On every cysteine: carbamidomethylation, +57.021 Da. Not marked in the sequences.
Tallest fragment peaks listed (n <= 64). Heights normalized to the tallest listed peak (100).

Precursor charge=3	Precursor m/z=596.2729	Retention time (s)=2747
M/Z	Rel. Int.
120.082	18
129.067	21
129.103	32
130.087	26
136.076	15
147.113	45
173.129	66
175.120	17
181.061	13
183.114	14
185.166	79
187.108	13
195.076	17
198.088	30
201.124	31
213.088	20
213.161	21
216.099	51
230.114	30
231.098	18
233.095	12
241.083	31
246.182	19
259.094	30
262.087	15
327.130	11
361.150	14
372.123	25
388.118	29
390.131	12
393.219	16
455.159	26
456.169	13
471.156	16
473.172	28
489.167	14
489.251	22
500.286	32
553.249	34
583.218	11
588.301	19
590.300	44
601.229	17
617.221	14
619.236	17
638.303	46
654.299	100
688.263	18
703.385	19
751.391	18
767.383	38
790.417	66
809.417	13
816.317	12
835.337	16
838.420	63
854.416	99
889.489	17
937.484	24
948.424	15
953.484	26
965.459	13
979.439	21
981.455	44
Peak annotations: 129.103 (y1-H2O); 130.087 (y1-NH3); 147.113 (y1); 231.098 (a2); 241.083 (b2-H2O); 246.182 (y2); 259.094 (b2); 372.123 (b3-H2O); 390.131 (b3); 393.219 (y3); 473.172 (b4-H2O); 489.251 (y4-CH4SO); 553.249 (y4); 590.300 (y5-CH4SO); 601.229 (b5-H2O); 619.236 (b5); 654.299 (y5); 688.263 (b6-H2O); 703.385 (y6-CH4SO); 767.383 (y6); 790.417 (y7-CH4SO); 816.317 (b7-H2O); 854.416 (y7); 889.489 (y8-CH4SO); 953.484 (y8)
Sequence: EEMTQSQVSITCM[Oxidation]VK [99%]
Precursor error: +1.2 ppm | Share of listed intensity explained: 46% | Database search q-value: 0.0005 | Residues whose order the peaks leave open: T4-Q5, S6-Q7

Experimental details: The material is from Homo sapiens. The protease here was trypsin. The peptide ions were fragmented by HCD; the mass spectrometer was Q Exactive.